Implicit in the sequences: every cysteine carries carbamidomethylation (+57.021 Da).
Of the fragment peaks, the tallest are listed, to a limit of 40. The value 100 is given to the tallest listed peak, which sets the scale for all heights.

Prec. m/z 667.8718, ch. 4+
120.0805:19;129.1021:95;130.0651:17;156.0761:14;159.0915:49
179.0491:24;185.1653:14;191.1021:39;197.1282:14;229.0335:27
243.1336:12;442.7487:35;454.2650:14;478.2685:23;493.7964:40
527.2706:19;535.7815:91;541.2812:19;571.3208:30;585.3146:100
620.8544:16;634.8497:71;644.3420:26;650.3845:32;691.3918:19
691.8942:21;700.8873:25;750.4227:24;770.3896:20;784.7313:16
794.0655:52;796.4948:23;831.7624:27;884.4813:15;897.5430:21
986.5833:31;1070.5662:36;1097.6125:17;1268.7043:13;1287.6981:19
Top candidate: KGRIAVGSDADVVIWDPDKLKTITA - good, 90%
Modified residues: none
Formula: C119H198N32O37
Monoisotopic mass: 2667.4596 Da
Matched intensity: 58%
Backbone bonds with an ion: 8 of 24
Source protein: Dihydropyrimidinase-related protein 1 (CRMP1, Q14194)
Position in protein: 398-422
Neutral mass: 2667.458 Da
What each peak is:
| m/z | ion |
|---|---|
| 191.1021 | y2 |
| 986.5833 | y9 |
| 493.7964 | y9^2 |
| 1287.6981 | y11 |
| 644.3420 | y11^2 |
| 700.8873 | y12^2 |
| 750.4227 | y13^2 |
| 884.4813 | b9 |
| 442.7487 | b9^2 |
| 478.2685 | b10^2 |
| 1070.5662 | b11 |
| 535.7815 | b11^2 |
| 585.3146 | b12^2 |
| 1268.7043 | b13 |
| 634.8497 | b13^2 |
| 691.3918 | b14^2 |
| 691.8942 | y12-H2O^2 |
| 527.2706 | b11-NH3^2 |
| 454.2650 | int(PDKL) |
| 159.0915 | immonium W |

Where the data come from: The analysed material came from Homo sapiens. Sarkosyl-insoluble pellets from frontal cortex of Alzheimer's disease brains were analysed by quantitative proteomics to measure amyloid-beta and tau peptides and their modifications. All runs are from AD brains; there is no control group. Conditions of this sample: material: frontal cortex; clinical group: Alzheimer's disease. The protein sample was treated with Lys-N for digestion. The instrument was Orbitrap Eclipse, and the fragmentation method was HCD.